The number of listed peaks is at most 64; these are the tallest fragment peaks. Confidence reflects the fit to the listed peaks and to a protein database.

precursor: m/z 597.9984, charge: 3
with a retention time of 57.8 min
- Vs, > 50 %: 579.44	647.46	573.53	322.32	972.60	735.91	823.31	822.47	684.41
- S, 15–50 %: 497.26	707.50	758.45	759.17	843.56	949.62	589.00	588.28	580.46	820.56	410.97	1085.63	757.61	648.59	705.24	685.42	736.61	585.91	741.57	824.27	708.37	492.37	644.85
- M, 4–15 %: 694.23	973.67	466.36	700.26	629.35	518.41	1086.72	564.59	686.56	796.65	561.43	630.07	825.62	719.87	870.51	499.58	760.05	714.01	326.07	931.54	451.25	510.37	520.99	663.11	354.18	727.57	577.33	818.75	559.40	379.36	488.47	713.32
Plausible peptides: {"RVVYEPVELKQEFR": 0.99}
Modifications: none | Precursor mass error: +3.0 ppm | Share of listed intensity explained: 49% | Backbone bonds with an ion: 9 of 13 | Protein match: NADH-quinone oxidoreductase subunit C (nuoC, B5ZYL4) | Protein positions: 164-177 | Organism: Rhizobium leguminosarum | Measured neutral mass: 1790.973 Da | Order not fixed by the main ion series: V2-Y4, P6-V7, F13-R14
Identified fragments: 322.32: y2, 451.25: y3, 579.44: y4, 707.50: y5, 820.56: y6, 410.97: y6²⁺, 949.62: y7, 573.53: y9²⁺, 818.75: y13²⁺, 518.41: b4, 647.46: b5, 843.56: b7, 972.60: b8, 1085.63: b9, 735.91: b12²⁺, 580.46: y4 iso1, 648.59: b5 iso1, 708.37: y5 iso1, 973.67: b8 iso1, 1086.72: b9 iso1

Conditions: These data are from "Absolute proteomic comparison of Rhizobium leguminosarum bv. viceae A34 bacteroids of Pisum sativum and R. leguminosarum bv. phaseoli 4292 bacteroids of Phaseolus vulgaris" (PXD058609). Sample details: material: root nodule bacteroids. Proteins were subjected to digestion with trypsin. These are CID spectra acquired on LTQ Orbitrap. Fragments were measured at unit resolution, so match them within 0.5 m/z.